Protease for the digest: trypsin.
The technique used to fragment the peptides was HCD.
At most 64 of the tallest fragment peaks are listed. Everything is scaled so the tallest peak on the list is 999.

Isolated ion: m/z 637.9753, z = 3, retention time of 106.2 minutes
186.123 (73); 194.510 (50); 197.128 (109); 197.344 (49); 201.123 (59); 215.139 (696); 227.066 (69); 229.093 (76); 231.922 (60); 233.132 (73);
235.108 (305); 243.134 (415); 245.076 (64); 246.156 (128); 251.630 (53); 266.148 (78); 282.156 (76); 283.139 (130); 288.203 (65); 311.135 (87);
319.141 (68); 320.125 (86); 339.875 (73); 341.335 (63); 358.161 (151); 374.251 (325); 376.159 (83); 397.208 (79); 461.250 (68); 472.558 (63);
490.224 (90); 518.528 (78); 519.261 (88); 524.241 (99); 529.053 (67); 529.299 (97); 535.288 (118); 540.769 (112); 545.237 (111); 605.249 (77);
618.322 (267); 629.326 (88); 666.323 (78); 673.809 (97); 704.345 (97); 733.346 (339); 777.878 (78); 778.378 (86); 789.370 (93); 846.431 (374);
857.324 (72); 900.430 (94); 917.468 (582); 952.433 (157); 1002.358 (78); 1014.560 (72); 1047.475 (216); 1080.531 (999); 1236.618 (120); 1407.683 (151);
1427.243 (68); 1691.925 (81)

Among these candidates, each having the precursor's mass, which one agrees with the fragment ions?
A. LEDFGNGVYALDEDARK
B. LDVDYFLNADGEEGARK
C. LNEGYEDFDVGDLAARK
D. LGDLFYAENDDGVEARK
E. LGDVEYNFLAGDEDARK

LEDFGNGVYALDEDARK, option A. Matching the b and y ions to the spectrum gives 13 for A, 1 for B, 2 for C, 1 for D and 3 for E.

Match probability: 99%
Peak identities: a2 (215.139); internal ED-H2O (227.066); internal GNG (229.093); internal YA (235.108); b2 (243.134); internal ED (245.076); internal FGN (319.141); internal DFG (320.125); b3 (358.161); y3 (374.251); internal FGNG (376.159); y9^2 (540.769); y5 (618.322); y13^2 (704.345); y6 (733.346); y14^2 (777.878); y14^2 iso1 (778.378); y7 (846.431); y8 (917.468); y9 (1080.531); y11 (1236.618); y13 (1407.683)